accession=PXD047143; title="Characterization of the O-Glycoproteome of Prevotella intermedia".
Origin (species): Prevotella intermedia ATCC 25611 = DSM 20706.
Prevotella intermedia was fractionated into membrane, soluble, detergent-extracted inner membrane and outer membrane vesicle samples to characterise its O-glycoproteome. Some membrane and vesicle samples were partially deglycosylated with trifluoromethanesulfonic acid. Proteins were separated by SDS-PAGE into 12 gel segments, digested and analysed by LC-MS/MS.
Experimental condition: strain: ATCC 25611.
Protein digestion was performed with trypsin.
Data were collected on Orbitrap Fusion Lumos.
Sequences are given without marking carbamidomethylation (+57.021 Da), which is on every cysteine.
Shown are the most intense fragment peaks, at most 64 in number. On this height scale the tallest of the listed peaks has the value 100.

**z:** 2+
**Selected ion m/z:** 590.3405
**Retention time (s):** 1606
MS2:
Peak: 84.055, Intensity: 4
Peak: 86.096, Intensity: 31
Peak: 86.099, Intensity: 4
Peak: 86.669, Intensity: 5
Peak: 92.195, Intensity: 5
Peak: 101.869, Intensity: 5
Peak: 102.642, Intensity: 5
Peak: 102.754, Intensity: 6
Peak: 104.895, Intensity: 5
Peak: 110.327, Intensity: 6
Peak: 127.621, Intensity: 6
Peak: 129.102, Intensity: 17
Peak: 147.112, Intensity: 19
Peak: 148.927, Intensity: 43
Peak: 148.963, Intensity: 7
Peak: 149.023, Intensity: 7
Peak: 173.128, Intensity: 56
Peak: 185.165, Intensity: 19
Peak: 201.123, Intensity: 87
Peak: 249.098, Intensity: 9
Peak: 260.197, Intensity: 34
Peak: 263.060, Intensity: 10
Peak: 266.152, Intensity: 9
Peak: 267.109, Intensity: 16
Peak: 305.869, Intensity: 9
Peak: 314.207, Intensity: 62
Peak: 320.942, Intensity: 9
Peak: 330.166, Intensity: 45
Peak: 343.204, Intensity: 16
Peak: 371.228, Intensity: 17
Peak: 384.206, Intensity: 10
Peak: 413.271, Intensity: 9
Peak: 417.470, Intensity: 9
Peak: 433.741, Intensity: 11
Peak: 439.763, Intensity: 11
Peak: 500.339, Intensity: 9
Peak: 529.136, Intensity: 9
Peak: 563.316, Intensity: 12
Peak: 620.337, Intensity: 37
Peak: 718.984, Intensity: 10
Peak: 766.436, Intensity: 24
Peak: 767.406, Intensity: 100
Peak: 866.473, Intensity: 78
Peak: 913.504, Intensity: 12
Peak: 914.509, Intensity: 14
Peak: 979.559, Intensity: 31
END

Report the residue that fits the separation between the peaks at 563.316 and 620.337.
The difference is 57.021, which corresponds to glycine (G), residue mass 57.021.

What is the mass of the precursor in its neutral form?
From (m/z − 1.00728) × 2 we get 1178.666 Da.

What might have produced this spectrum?
SLIVFGSSNKK
Est. probability: 99%
Other candidates: none in contention

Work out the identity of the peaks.
86.096 -> immonium L/I, 129.102 -> y1-18, 147.112 -> y1, 173.128 -> a2, 201.123 -> b2, 314.207 -> b3, 384.206 -> y7^2, 433.741 -> y8^2, 563.316 -> y5, 620.337 -> y6, 767.406 -> y7, 866.473 -> y8, 979.559 -> y9

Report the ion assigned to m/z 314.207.
The peak at m/z 314.207 comes from b3, that is, the first 3 residues (SLI), charge 1+.

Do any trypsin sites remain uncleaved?
The missed-cleavage count is 1, with no cut after K10.